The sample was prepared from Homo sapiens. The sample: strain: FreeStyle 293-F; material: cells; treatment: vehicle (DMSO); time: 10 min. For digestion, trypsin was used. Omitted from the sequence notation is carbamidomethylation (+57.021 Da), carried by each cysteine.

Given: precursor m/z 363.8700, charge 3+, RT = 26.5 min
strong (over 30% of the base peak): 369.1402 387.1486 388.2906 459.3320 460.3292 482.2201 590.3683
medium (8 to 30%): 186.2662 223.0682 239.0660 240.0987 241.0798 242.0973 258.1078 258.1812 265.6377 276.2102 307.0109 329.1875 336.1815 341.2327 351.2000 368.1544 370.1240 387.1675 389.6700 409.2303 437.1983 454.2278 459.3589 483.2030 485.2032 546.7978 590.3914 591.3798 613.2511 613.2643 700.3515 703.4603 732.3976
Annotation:
388.2906  y3
459.3320  y4
590.3683  y5
703.4603  y6
258.1078  b2
387.1486  b3
258.1812  y2-NH3
240.0987  b2-H2O
241.0798  b2-NH3
369.1402  b3-H2O
370.1240  b3-NH3
482.2201  b4-H2O
483.2030  b4-NH3
613.2643  b5-H2O
Peptide call: QEELMALKK
Assignment confidence: 0.99
Competing matches: none in contention
Modifications: none
Theoretical neutral mass: 1088.5900 Da
Precursor error: -1.7 ppm
Intensity explained: 56%
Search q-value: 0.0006
Source protein: Keratin, type I cytoskeletal 9 (KRT9, P35527)
Protein positions: 282-290
Cleavage: one end was not made by the enzyme
Order taken from the database: Q1-E2, L7-K9